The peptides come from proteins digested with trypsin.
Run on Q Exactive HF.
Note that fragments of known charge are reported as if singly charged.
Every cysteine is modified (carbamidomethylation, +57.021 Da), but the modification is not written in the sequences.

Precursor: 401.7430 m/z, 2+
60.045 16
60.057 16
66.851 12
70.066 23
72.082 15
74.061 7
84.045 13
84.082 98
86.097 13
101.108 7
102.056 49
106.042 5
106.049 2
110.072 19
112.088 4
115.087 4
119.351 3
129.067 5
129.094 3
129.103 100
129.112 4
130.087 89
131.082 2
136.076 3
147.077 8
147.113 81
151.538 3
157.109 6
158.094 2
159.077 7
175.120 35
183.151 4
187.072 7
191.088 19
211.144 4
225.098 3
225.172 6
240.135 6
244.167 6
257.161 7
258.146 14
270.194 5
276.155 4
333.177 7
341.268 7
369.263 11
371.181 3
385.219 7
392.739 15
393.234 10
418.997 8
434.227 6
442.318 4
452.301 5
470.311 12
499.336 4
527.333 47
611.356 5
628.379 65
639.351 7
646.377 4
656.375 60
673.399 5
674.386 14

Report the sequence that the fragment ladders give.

The neutral mass of the precursor (m/z 401.7430, 2+) is 801.471 Da.

The y-ion series, read from the C-terminus, with a start of 19.018 (water plus a proton):
y1 147.113: +128.095 = K
y2 276.155: +129.042 = E
y3 333.177: +57.022 = G
y4 434.227: +101.050 = T
y6 646.377: +212.150 = a gap that may be L/I + V (this step gives no order)
Whole peptide (MH+) minus the last y ion: 156.10 = R

b ions in order from the N-terminus, measured from a proton (1.007):
b2 270.194: +269.187 = a gap that may be L/I + R (this step gives no order)
b3 369.263: +99.069 = V
b4 470.311: +101.048 = T
b5 527.333: +57.022 = G
b6 656.375: +129.042 = E
From the last b ion to the whole peptide (MH+, less water): 128.09 = K

From b 270.194, y 646.377 and the neutral mass: 113.09 = L/I

RIVTGEK, calculated mass 801.471 Da, is the peptide that was matched. Note that the steps do not separate L from I.

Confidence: almost certain
Peak assignments: y1 147.11, y2 276.16, y3 333.18, y4 434.23, y6 646.38, b2 270.19, b3 369.26, b4 470.31, b5 527.33, b6 656.38, y1-H2O 129.10, y1-NH3 130.09, y2-H2O 258.15, b4-H2O 452.30, b6-NH3 639.35, a1 129.11, a3 341.27, a4 442.32, a5 499.34, a6 628.38, precursor-H2O^2 392.74, precursor-NH3^2 393.23, internal TG-CO 131.08, internal TG 159.08, internal GE 187.07, imm V 72.08, imm T 74.06, imm E-H2O 84.05, imm K-NH3 84.08, imm L/I 86.10, imm K 101.11, imm E 102.06, imm R-NH3 112.09